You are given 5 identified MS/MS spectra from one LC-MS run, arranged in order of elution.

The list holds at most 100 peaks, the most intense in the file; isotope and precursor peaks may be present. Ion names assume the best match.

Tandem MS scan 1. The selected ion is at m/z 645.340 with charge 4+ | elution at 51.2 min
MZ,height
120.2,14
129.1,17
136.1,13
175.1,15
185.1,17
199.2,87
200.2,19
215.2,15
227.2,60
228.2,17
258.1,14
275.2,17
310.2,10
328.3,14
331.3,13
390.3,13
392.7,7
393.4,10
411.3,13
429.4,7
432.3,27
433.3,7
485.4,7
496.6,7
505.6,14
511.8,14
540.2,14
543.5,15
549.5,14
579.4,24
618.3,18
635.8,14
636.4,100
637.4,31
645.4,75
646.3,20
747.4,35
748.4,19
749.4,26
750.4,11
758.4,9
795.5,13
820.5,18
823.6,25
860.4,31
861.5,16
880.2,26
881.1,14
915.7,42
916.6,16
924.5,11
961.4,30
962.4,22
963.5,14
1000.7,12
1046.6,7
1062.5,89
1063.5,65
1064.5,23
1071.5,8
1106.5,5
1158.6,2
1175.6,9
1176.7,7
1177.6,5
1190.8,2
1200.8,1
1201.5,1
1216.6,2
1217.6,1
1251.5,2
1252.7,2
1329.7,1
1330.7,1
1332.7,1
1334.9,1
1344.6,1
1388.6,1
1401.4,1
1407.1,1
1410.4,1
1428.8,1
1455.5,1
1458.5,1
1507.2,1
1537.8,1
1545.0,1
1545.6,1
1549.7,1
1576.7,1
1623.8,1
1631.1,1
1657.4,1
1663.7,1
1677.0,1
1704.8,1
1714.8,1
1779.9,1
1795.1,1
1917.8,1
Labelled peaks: 120.2 immonium F; 175.1 y1; 185.1 b2-H2O; 215.2 y2-NH3; 331.3 y3 or b3; 392.7 b7^2; 429.4 b4-NH3; 432.3 y4; 433.3 y4 isotope; 505.6 b9^2 or b14-H2O^3; 511.8 b14^3; 549.5 b15^3; 579.4 y5; 618.3 y6-H2O; 636.4 y6; 637.4 y6 isotope; 749.4 y7; 750.4 y7 isotope; 820.5 y8; 823.6 b15^2; 880.2 b16^2; 915.7 b17^2; 1000.7 b19^2; 1046.6 y10; 1106.5 b10-NH3; 1190.8 y12; 1795.1 y17
Candidate sequences:
1. TTKDNHSPEIQHGSLLALGFTVGR (prob. 0.99)
Elemental formula: C112H180N34O36 | Matched intensity: 36% | Bond coverage: 10 of 23 | Residues whose order the peaks leave open: T1-S7, P8-H12, G13-S14, T21-G23

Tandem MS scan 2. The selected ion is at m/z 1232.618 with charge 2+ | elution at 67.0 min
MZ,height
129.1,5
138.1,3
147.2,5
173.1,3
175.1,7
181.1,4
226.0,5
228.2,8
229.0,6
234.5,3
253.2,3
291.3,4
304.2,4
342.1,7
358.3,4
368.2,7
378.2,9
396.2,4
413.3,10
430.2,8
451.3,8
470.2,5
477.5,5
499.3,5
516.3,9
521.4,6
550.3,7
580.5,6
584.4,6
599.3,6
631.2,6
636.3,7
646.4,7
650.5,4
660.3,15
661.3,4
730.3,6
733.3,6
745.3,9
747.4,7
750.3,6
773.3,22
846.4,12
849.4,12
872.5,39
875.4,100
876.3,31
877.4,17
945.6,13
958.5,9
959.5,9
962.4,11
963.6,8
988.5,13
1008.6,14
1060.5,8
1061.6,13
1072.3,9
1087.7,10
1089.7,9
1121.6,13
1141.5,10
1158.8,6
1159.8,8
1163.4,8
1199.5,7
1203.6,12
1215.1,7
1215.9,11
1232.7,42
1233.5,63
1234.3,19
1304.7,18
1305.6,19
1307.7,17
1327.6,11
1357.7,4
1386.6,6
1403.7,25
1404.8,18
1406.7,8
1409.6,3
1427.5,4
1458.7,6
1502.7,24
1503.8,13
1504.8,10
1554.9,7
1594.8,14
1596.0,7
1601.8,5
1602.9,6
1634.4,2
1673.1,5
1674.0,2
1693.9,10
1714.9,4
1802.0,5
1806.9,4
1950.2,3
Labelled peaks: 129.1 y1-H2O; 147.2 y1; 228.2 b2; 342.1 b3; 396.2 b4-NH3; 413.3 b4; 499.3 b5-NH3; 516.3 b5; 521.4 y4; 846.4 b8-NH3; 875.4 y7; 876.3 y7 isotope; 962.4 b9; 988.5 y8; 1061.6 b10; 1089.7 y9; 1159.8 b21^2; 1203.6 y10; 1304.7 y11; 1357.7 b13-H2O; 1403.7 y12; 1404.8 y12 isotope; 1458.7 b14-H2O; 1502.7 y13; 1503.8 y13 isotope; 1601.8 y14; 1602.9 y14 isotope; 1802.0 y16
Candidate sequences:
1. INNACFEAVVVTNTIPQEDKMK (prob. 0.90)

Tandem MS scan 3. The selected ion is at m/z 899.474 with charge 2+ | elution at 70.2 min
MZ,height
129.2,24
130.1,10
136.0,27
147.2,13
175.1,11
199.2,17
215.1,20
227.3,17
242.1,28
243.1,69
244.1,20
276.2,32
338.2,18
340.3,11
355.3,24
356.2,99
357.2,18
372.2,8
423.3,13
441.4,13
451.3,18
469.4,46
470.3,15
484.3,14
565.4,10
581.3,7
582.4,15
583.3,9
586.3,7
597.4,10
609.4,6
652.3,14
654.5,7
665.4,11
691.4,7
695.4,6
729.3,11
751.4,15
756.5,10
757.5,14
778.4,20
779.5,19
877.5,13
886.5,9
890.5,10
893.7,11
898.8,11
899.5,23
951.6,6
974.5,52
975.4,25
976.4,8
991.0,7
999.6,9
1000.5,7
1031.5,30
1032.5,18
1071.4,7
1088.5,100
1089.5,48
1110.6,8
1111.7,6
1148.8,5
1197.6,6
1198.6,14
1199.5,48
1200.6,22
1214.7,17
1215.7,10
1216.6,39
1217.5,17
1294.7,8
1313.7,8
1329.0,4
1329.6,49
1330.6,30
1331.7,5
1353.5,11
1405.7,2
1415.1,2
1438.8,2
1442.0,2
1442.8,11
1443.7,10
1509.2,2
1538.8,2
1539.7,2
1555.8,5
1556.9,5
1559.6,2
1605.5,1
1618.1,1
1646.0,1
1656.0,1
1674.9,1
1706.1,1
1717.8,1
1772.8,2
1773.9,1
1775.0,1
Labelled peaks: 129.2 y1-H2O; 147.2 y1; 215.1 a2; 243.1 b2; 338.2 b3-H2O; 356.2 b3; 357.2 b3 isotope; 441.4 a4; 451.3 b4-H2O; 469.4 b4; 470.3 b4 isotope; 565.4 y5; 582.4 b5; 652.3 y6; 665.4 y13^2; 778.4 y15^2; 877.5 y8; 890.5 parent-H2O^2; 974.5 y9; 975.4 y9 isotope; 1031.5 y10; 1032.5 y10 isotope; 1071.4 y11-NH3; 1088.5 y11; 1089.5 y11 isotope; 1198.6 y12-H2O; 1199.5 y12-NH3; 1200.6 y12-NH3 isotope; 1216.6 y12; 1217.5 y12 isotope; 1329.6 y13; 1330.6 y13 isotope; 1442.8 y14; 1443.7 y14 isotope; 1538.8 y15-NH3; 1539.7 y15-NH3 isotope; 1555.8 y15; 1556.9 y15 isotope
Candidate sequences:
1. ELLILQGGPPQSCTDVK (prob. 0.90)

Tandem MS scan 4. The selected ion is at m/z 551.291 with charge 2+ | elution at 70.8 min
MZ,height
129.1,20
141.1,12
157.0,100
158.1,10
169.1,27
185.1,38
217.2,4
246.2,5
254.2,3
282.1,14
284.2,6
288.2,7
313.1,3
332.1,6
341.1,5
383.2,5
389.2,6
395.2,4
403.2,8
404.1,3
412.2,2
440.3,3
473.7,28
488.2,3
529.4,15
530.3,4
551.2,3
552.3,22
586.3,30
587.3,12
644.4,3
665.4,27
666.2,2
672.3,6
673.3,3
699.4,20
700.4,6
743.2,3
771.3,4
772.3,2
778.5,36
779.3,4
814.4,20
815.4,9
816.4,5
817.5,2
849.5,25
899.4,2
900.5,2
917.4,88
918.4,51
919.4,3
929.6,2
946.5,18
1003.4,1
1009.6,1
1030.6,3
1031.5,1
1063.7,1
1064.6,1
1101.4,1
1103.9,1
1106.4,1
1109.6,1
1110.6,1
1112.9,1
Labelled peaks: 129.1 y1-H2O; 157.0 a2; 185.1 b2; 246.2 y2; 288.2 b3; 403.2 b4; 404.1 b4 isotope; 488.2 a5; 529.4 y4; 530.3 y4 isotope; 586.3 y5; 587.3 y5 isotope; 699.4 y6; 700.4 y6 isotope; 814.4 y7; 815.4 y7 isotope; 899.4 y8-H2O; 917.4 y8; 918.4 y8 isotope; 1030.6 y9; 1031.5 y9 isotope
Candidate sequences:
1. ALCDLGPWVK (prob. 0.90)

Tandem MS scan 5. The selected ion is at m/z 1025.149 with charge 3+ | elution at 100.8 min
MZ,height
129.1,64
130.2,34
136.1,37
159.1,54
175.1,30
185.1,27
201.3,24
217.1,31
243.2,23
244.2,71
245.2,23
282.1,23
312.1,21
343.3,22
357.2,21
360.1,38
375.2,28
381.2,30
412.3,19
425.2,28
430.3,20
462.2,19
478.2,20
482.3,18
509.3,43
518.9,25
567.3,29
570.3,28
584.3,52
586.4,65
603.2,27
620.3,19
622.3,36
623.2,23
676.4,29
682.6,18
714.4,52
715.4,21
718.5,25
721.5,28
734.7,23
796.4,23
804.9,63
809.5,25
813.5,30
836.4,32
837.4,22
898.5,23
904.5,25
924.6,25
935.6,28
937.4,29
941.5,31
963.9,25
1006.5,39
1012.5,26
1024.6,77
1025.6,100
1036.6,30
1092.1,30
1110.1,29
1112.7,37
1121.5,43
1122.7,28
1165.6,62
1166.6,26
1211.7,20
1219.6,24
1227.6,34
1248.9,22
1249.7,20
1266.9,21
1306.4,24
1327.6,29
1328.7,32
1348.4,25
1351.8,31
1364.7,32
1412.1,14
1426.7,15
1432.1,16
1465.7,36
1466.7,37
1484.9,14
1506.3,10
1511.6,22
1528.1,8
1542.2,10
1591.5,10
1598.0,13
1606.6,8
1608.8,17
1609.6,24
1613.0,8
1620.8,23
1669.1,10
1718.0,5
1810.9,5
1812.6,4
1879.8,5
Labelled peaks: 129.1 y1-H2O; 136.1 immonium Y; 159.1 immonium W; 185.1 a2; 244.2 y2; 357.2 y3-H2O; 375.2 y3; 462.2 b8^2; 478.2 y4; 518.9 b9^2; 584.3 b5; 676.4 b11^2; 804.9 y14^2; 809.5 b7; 836.4 y7; 837.4 y7 isotope; 935.6 y8; 1006.5 y9; 1036.6 b9; 1121.5 y10; 1122.7 y10 isotope; 1165.6 b10; 1166.6 b10 isotope; 1327.6 y22^2; 1351.8 b11; 1364.7 y12; 1465.7 b12; 1466.7 b12 isotope; 1511.6 y13; 1608.8 y14
Candidate sequences:
1. VLAHYPQNIEWNPFDQDAVNMLCMPK (prob. 0.90)

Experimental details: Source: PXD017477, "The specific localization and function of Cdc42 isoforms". Organism(s): Homo sapiens. The study asks whether the two splice isoforms of CDC42, the ubiquitous (CDC42u) and the brain isoform (CDC42b), bind different partners. GFP-tagged constitutively active forms of each isoform, and a GFP-only control, were expressed in HEK cells and pulled down with GFP-Trap beads. Co-precipitated proteins were identified by LC-MS/MS with 4 replicates per condition. GFP-Trap pull-down from transfected HEK cell lysates, on-bead trypsin/LysC digestion, C18 StageTip desalting; nanoLC C18 50 cm, 100 min gradient, Orbitrap Fusion with HCD and ion-trap MS/MS; Sequest HT/Proteome Discoverer search results (.msf). Sample details: strain: HEK; material: cell lysate; extract: GFP-Trap immunoprecipitation, on-bead trypsin/LysC digest; time: 2 days after transfection. Proteins were cut into peptides with trypsin. The instrument in this experiment was Orbitrap Fusion; ions were fragmented by HCD. Fragment tolerance: 0.5 m/z.